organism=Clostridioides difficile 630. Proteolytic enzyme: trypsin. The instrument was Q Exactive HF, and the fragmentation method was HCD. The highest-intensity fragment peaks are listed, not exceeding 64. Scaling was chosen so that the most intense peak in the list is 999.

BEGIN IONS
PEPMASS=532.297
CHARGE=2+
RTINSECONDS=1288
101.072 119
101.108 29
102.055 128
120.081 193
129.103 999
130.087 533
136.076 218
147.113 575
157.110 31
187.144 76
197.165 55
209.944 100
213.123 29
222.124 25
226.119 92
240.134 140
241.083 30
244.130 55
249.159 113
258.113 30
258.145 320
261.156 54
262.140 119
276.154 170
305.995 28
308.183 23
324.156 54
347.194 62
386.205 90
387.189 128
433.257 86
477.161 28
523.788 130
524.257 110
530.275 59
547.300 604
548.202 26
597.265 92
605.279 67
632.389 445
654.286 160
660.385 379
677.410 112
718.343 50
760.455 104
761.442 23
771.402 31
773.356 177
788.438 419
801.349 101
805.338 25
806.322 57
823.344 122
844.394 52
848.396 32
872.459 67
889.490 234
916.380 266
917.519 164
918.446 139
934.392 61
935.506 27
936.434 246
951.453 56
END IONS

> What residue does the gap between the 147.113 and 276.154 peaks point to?
The gap comes to 129.041. The residue that fits is glutamate (E), residue mass 129.043.

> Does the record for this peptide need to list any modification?
Negative.

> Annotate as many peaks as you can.
- 129.103: y1-H2O+
- 547.300: b4+
- 147.113: y1+
- 130.087: y1-NH3+
- 632.389: a5+
- 788.438: b6+
- 660.385: b5+
- 258.145: y2-H2O+
- 136.076: immonium Y
- 276.154: y2+
- 523.788: precursor-NH3++
- 387.189: y3-NH3+
- 102.055: immonium E
- 101.072: immonium Q
- 386.205: y3-H2O+
- 433.257: b3+
- 530.275: b4-NH3+
- 101.108: immonium K

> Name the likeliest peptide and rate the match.
RIYNIQEK - very high

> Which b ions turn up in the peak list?
b3, b4, b5 and b6.

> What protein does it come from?
histidine kinase (CD630_24920, Q182H8), residues 895 to 902.